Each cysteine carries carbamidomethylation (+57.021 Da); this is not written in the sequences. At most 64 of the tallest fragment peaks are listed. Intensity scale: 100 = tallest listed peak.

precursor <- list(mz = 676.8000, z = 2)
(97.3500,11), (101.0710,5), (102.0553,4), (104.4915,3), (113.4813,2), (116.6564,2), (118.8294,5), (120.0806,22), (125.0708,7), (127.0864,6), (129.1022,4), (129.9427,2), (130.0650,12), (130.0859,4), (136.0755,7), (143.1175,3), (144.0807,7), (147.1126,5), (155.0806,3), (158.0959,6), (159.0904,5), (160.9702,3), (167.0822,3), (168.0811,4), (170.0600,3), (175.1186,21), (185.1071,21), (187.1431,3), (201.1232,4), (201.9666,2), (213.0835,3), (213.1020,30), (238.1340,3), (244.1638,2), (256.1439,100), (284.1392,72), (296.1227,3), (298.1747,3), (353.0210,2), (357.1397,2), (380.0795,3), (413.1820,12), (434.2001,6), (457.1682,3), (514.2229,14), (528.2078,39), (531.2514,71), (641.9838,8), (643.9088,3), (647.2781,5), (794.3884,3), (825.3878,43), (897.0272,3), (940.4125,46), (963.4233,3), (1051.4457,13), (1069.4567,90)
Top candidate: (+26)-AWEDFFPGSDR
Conf.: fairly high
Could also be: none
Modifications: an acetaldehyde adduct on the N-terminus | Theoretical neutral mass: 1351.5833 Da | Precursor mass error: +1.6 ppm | Backbone bonds with an ion: 6 of 10 | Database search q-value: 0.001 | Protein match: PRA1 family protein (ARL6IP5, A0A8C0MNQ9) | Protein positions: 10-20 | Organism: Canis lupus | Precursor neutral mass: 1351.585 Da
Assigned peaks: 102.0553: imm. E, 120.0806: imm. F, 127.0864: int PG-CO, 155.0806: int PG, 159.0904: imm. W, 175.1186: y1, 256.1439: a2, 284.1392: b2, 357.1397: int PGSD, 413.1820: b3, 434.2001: y4, 514.2229: y5-NH3, 528.2078: b4, 531.2514: y5, 825.3878: y7, 940.4125: y8, 1051.4457: y9-H2O, 1069.4567: y9

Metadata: Sample origin: Canis lupus lupus. Conditions of this sample: material: periodontal ligament stem cells. Protein digestion was performed with trypsin. Instrument of acquisition: Q Exactive.